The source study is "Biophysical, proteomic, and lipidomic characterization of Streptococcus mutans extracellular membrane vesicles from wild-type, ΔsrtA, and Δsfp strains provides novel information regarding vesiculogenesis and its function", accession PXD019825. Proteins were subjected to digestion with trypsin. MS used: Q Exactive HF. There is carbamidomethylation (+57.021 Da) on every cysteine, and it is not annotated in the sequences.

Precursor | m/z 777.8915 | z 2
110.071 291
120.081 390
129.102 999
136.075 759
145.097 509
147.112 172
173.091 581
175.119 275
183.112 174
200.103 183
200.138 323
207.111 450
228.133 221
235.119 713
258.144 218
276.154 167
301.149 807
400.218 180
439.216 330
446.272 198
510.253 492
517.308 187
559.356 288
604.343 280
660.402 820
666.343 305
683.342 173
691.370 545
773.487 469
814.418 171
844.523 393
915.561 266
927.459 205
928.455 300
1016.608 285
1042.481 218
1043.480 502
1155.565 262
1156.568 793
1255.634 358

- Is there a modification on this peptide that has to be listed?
  No modifications to list.

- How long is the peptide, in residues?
  14 residues in total.

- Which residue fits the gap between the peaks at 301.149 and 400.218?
  gap=99.069; residue=valine (V); residue mass=99.068

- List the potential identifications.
    TAQVLDNFGVAYEK (almost certain)

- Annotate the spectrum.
  147.112 -> y1 +K; 276.154 -> y2 +E; 439.216 -> y3 +Y; 510.253 -> y4 +A; 666.343 -> y6 +GV; 927.459 -> y8 +NF; 1042.481 -> y9 +D; 1155.565 -> y10 +L; 173.091 -> b2 +TA; 301.149 -> b3 +Q; 400.218 -> b4 +V; 129.102 -> y1-H2O; 258.144 -> y2-H2O; 928.455 -> b9-H2O; 145.097 -> a2; 228.133 -> internal GVA; 120.081 -> immonium F; 136.075 -> immonium Y
Likely also present: SKPHVNIGTIGHVDHGKTTLTAAITTVLAR, 4+, precursor 777.93. Ions: 175.119 -> y1; 559.356 -> y5; 660.402 -> y6; 773.487 -> y7; 844.523 -> y8; 915.561 -> y9; 1016.608 -> y10